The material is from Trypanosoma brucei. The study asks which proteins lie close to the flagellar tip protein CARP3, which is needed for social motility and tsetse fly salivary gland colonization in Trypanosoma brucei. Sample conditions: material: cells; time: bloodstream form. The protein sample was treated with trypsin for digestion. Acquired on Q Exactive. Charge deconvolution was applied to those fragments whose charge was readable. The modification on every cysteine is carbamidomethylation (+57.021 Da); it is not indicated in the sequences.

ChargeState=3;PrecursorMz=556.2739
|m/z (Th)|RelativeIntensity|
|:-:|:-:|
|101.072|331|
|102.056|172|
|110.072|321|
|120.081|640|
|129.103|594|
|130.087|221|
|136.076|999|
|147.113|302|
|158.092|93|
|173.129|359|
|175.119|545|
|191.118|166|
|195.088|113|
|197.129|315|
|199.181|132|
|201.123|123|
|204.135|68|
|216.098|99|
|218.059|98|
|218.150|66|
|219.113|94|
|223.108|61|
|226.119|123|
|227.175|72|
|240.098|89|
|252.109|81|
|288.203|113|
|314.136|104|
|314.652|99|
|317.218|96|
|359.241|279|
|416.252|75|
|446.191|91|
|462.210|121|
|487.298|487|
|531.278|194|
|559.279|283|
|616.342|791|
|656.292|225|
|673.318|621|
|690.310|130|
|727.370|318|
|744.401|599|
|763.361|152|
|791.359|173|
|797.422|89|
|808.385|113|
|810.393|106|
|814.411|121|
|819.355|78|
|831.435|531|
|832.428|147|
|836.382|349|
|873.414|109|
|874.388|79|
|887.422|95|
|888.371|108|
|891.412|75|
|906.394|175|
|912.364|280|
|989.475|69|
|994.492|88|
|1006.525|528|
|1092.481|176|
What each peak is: 175.119 [y1 +R] | 288.203 [y2 +L] | 359.241 [y3 +A] | 487.298 [y4 +Q] | 616.342 [y5 +E] | 744.401 [y6 +Q] | 831.435 [y7 +S] | 994.492 [y8 +Y] | 195.088 [b2 +GH] | 446.191 [b4 +HN] | 559.279 [b5 +L] | 673.318 [b6 +N] | 836.382 [b7 +Y] | 462.210 [b8 2+ +S] | 690.310 [b12 2+] | 158.092 [y1-NH3] | 727.370 [y6-NH3] | 814.411 [y7-NH3] | 314.136 [b3-H2O] | 656.292 [b6-NH3] | 819.355 [b7-NH3] | 906.394 [b8-NH3] | 531.278 [a5] | 808.385 [a7] | 216.098 [internal SQ] | 252.109 [internal HN] | 101.072 [imm Q] | 102.056 [imm E] | 110.072 [imm H] | 136.076 [imm Y]
ID: GHHNLNYSQEQALR
Assignment confidence: 0.99
Could also be: nothing close
Formula: C70H107N25O23 | Calculated monoisotopic mass: 1665.7972 Da | Precursor error: +1.6 ppm | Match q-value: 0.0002 | Species: Trypanosoma brucei | Measured neutral mass: 1665.800 Da | Residues whose order the peaks leave open: G1-H2, H3-N4